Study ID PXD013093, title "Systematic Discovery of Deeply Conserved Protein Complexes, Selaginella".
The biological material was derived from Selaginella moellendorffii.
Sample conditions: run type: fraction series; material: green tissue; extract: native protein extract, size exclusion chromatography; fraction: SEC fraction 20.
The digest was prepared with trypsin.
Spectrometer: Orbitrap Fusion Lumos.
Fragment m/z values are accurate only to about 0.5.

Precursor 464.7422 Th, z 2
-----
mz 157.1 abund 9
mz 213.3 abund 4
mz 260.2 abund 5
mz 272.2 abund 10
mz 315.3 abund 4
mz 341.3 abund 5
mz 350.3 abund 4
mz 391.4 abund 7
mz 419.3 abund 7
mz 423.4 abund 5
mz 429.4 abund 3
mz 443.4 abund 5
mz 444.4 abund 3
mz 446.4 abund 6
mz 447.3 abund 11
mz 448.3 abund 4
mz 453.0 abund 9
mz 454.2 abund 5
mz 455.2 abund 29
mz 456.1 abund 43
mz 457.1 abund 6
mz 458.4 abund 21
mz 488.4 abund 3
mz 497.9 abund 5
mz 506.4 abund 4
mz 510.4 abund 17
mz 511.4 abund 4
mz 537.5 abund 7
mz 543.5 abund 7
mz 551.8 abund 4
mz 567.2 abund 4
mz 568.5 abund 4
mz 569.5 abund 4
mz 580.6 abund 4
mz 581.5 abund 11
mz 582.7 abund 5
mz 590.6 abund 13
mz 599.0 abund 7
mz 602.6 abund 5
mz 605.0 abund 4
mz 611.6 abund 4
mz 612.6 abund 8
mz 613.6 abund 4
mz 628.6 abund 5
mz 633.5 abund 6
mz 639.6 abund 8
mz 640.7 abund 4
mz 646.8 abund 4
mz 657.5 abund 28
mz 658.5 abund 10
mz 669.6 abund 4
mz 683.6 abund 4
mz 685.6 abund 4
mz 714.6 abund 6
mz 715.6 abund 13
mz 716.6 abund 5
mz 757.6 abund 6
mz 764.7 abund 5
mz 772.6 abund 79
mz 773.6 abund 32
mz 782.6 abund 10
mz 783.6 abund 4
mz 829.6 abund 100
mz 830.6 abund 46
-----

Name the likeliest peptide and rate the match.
{"VGDFSYLK": 0.99}

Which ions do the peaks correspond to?
260.2 y2 | 423.4 y3 | 510.4 y4 | 657.5 y5 | 772.6 y6 | 829.6 y7 | 157.1 b2 | 272.2 b3 | 419.3 b4 | 506.4 b5 | 782.6 b7 | 488.4 b5-18 | 456.1 prec-18(2+) | 511.4 y4 13C | 658.5 y5 13C | 773.6 y6 13C | 783.6 b7 13C | 830.6 y7 13C

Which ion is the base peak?
What appears at m/z 829.6 is y7, namely the last 7 residues (GDFSYLK), charge 1+.

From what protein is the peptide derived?
Uncharacterized protein (SELMODRAFT_111807, D8S9D1), residues 142 to 149.